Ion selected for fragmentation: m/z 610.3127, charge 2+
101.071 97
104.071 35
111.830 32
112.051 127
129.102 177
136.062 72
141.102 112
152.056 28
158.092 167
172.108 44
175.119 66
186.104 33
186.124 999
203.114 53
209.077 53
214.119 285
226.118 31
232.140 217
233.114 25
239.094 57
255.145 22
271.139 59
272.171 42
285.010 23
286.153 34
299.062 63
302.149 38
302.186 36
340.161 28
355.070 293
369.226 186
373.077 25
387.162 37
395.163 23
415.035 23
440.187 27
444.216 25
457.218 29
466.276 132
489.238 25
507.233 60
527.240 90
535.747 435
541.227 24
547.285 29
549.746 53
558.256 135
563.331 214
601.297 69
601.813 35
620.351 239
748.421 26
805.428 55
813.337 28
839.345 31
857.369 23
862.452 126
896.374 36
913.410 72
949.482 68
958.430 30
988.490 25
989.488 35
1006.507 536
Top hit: [+57.0215]-GVGSGGQGPPPPR
How sure: 65%
Assigned peaks:
101.071 97 immonium Q
104.071 35 ?
111.830 32 ?
112.051 127 ?
129.102 177 ?
136.062 72 ?
141.102 112 ?
152.056 28 ?
158.092 167 y1-NH3
172.108 44 ?
175.119 66 y1
186.104 33 ?
186.124 999 a2
203.114 53 ?
209.077 53 ?
214.119 285 b2
226.118 31 ?
232.140 217 ?
233.114 25 ?
239.094 57 ?
255.145 22 y2-NH3
271.139 59 b3
272.171 42 y2
285.010 23 ?
286.153 34 ?
299.062 63 ?
302.149 38 ?
302.186 36 ?
340.161 28 b4-H2O
355.070 293 ?
369.226 186 y3
373.077 25 ?
387.162 37 ?
395.163 23 ?
415.035 23 ?
440.187 27 ?
444.216 25 ?
457.218 29 ?
466.276 132 y4
489.238 25 ?
507.233 60 ?
527.240 90 ?
535.747 435 ?
541.227 24 ?
547.285 29 ?
549.746 53 ?
558.256 135 ?
563.331 214 y5
601.297 69 ?
601.813 35 ?
620.351 239 y6
748.421 26 ?
805.428 55 y8
813.337 28 ?
839.345 31 ?
857.369 23 ?
862.452 126 y9
896.374 36 ?
913.410 72 ?
949.482 68 y10
958.430 30 ?
988.490 25 y11-H2O
989.488 35 ?
1006.507 536 y11

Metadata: Sampled organism(s): Homo sapiens. Sample conditions: material: CD4+ T helper cells (TH0 culture); treatment: UV crosslinking; extract: oligo-dT RNA interactome capture eluate, RNase treated. Proteins were cut into peptides with trypsin. MS instrument: Q Exactive HF | fragmentation: HCD.